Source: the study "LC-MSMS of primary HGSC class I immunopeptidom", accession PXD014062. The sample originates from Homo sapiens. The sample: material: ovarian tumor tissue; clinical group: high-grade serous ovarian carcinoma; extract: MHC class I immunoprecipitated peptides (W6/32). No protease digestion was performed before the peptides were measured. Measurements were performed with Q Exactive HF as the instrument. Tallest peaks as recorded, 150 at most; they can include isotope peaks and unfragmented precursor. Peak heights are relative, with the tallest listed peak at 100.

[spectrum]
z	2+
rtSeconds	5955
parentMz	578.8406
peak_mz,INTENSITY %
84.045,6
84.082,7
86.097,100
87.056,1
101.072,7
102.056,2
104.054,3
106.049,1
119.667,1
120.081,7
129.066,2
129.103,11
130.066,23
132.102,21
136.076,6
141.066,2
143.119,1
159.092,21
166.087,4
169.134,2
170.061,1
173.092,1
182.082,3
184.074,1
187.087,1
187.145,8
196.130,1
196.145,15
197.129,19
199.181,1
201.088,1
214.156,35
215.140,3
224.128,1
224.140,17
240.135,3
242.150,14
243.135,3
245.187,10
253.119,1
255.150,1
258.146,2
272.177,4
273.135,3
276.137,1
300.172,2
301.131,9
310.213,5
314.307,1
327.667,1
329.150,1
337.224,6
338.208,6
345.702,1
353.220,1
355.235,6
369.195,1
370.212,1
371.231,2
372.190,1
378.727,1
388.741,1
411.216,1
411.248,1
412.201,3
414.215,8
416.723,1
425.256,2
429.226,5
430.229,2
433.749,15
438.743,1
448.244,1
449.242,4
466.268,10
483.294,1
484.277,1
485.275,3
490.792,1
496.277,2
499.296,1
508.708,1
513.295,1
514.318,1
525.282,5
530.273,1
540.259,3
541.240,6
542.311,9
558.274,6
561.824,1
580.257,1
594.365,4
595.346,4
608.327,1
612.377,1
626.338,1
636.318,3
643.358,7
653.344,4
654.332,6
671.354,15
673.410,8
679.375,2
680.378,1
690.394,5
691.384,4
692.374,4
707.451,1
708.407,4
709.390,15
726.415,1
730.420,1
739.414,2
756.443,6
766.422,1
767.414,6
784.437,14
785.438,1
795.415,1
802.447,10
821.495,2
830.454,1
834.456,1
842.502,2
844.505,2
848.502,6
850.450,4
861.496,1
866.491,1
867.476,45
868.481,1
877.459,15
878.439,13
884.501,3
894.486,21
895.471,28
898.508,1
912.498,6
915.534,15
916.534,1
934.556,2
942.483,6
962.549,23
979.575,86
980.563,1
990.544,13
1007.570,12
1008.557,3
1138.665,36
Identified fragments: 84.045 (E-H2O immonium) | 84.082 (K-NH3 immonium) | 86.097 (L/I immonium) | 87.056 (N immonium) | 101.072 (a1+) | 102.056 (E immonium) | 132.102 (y1+) | 159.092 (W immonium) | 214.156 (a2+) | 215.140 (internal IE-CO) | 224.140 (b2-H2O+) | 240.135 (internal EK-H2O) | 242.150 (b2+) | 243.135 (internal IE) | 245.187 (y2+) | 258.146 (internal EK) | 272.177 (internal WL-CO) | 273.135 (internal NW-CO) | 300.172 (internal WL) | 301.131 (internal NW) | 337.224 (b3-H2O+) | 338.208 (b3-NH3+) | 353.220 (internal IEK-H2O) | 355.235 (b3+) | 371.231 (internal IEK) | 372.190 (internal EKN) | 414.215 (internal NWL) | 429.226 (internal KNW) | 430.229 (internal KNW iso1) | 448.244 (b7-NH3++) | 466.268 (b4-H2O+) | 484.277 (b4+) | 485.275 (internal IEKN) | 513.295 (b8++) | 542.311 (internal KNWL) | 594.365 (b5-H2O+) | 595.346 (b5-NH3+) | 612.377 (b5+) | 673.410 (y5+) | 708.407 (b6-H2O+) | 709.390 (b6-NH3+) | 726.415 (b6+) | 784.437 (y6-H2O+) | 785.438 (y6-H2O+ iso1) | 802.447 (y6+) | 884.501 (a7+) | 894.486 (b7-H2O+) | 895.471 (b7-NH3+) | 898.508 (y7-NH3+) | 912.498 (b7+) | 915.534 (y7+) | 916.534 (y7+ iso1) | 1007.570 (b8-H2O+) | 1008.557 (b8-NH3+)
Best match: QLIEKNWLL
Probability: 99%
Mass error: +1.3 ppm
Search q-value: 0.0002
Species: Homo sapiens
Neutral mass: 1155.667 Da
Stretches of unproven order: Q1-L2